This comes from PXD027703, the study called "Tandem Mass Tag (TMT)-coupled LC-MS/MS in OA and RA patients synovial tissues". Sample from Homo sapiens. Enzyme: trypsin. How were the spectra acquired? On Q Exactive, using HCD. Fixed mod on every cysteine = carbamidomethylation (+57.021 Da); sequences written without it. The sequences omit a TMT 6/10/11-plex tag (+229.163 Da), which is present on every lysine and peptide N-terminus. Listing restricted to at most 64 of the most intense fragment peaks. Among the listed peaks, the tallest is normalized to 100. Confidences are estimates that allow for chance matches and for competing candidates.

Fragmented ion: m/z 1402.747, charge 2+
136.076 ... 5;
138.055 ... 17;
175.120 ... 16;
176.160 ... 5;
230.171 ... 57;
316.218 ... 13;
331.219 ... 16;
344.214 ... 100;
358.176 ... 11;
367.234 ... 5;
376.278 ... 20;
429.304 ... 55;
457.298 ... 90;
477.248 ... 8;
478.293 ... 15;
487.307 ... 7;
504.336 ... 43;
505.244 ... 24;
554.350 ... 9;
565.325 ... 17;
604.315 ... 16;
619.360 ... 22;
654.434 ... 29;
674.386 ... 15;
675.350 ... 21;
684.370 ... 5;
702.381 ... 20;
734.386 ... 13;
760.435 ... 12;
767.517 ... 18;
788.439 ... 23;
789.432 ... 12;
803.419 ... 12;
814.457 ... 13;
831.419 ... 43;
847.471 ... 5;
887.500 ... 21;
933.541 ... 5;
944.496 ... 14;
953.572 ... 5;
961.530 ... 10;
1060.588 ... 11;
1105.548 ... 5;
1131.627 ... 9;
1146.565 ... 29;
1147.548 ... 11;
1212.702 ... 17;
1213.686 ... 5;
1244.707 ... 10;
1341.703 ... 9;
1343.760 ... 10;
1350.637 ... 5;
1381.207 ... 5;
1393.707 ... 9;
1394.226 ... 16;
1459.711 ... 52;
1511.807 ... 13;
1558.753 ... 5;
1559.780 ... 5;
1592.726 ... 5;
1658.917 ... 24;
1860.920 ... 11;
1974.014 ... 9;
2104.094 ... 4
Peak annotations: 230.171 is tag ion, 831.419 is b5, 654.434 is y6, 1146.565 is b8, 1658.917 is y16, 702.381 is b4, 767.517 is y7, 1212.702 is y12, 565.325 is b3, 175.120 is y1, 1394.226 is precursor-17(2+), 331.219 is b1, 478.293 is b2, 674.386 is a4, 944.496 is b6, 953.572 is y9, 684.370 is b4-18, 367.234 is int PVVA
ID: TFSHELSDFGLESTAGEIPVVAIR (confidence 0.99)
Molecular formula: C123[13C]4H199N30[15N]O40
Theoretical neutral mass: 2803.4595 Da
Protein match: Protein disulfide-isomerase A3 (PDIA3, P30101)
Protein's organism: Homo sapiens
Neutral mass: 2803.479 Da
Residues the ladder does not order: S7-D8, F9-E12, S13-A15, G16-E17, P19-I23